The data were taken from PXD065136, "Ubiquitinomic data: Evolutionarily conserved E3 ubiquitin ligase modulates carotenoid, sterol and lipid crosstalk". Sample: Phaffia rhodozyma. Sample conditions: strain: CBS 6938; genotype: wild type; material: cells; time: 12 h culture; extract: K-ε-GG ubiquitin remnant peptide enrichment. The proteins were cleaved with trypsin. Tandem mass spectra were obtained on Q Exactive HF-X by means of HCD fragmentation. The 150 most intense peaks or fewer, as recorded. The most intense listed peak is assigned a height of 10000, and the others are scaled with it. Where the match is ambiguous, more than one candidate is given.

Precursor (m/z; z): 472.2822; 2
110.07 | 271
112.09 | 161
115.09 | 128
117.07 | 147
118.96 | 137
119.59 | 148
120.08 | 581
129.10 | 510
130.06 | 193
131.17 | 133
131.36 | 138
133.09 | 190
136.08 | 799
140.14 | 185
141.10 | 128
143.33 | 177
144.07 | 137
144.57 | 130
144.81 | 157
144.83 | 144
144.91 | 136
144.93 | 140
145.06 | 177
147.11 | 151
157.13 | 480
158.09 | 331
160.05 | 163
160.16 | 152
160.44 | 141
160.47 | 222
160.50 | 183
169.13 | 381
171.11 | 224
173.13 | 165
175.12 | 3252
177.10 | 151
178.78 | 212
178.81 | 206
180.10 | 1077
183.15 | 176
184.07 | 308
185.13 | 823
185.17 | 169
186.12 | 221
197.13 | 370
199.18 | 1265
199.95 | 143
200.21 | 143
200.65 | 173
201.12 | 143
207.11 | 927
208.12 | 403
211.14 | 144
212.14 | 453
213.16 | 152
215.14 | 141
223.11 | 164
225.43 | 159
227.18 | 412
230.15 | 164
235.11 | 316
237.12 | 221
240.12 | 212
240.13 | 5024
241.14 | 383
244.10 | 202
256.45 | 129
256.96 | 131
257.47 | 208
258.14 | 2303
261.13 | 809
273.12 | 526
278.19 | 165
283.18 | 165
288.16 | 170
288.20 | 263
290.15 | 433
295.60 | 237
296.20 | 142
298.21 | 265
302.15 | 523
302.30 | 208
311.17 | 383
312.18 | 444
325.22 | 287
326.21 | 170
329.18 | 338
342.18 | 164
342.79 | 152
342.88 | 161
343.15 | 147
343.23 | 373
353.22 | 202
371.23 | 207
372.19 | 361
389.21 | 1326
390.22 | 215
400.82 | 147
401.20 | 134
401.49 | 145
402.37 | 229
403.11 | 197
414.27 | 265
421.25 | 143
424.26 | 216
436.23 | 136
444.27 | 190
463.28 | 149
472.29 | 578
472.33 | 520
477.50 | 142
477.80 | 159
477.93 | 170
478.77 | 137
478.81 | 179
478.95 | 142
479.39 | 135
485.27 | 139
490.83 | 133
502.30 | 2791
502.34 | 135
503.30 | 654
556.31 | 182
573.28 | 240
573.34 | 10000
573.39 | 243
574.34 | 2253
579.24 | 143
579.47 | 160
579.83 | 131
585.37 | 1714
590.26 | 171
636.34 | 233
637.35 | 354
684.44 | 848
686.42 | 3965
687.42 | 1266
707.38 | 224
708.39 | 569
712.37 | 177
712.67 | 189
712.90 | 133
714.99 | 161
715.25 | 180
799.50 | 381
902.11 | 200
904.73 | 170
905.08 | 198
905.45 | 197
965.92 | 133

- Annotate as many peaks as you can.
  112.09 [immonium R-NH3], 117.07 [a2], 145.06 [b2], 157.13 [internal-IA-CO], 158.09 [y1-NH3], 173.13 [internal-SL-CO], 175.12 [y1], 185.13 [internal-IA], 185.17 [internal-LV-CO], 199.18 [internal-LI-CO], 201.12 [internal-SL], 213.16 [internal-LV], 227.18 [internal-LI], 230.15 [a3], 240.13 [b3-H2O], 241.14 [b3-H2O iso1], 258.14 [b3], 273.12 [y2-NH3], 290.15 [y2], 298.21 [internal-LIA], 343.23 [a4], 353.22 [b4-H2O], 371.23 [b4], 372.19 [y3-NH3], 389.21 [y3], 390.22 [y3 iso1], 424.26 [b5-H2O], 463.28 [precursor-H2O^2+], 472.29 [precursor^2+], 485.27 [y4-NH3], 502.30 [y4], 503.30 [y4 iso1], 556.31 [y5-NH3], 573.34 [y5], 574.34 [y5 iso1], 686.42 [y6], 687.42 [y6 iso1], 799.50 [y7]

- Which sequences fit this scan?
  GSLIALVDR
Posterior probability: 99%

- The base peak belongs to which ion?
  The ion observed at m/z 573.34 is y5. It represents the last 5 residues (ALVDR), charge 1+.

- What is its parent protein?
  Eukaryotic translation initiation factor 3 subunit C (NIP1, A0A0F7SM04), residues 412 to 420.

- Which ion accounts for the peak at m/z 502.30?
  The ion observed at m/z 502.30 is y4. It represents the last 4 residues (LVDR), charge 1+.

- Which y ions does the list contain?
  y1, y2, y3, y4, y5, y6 and y7.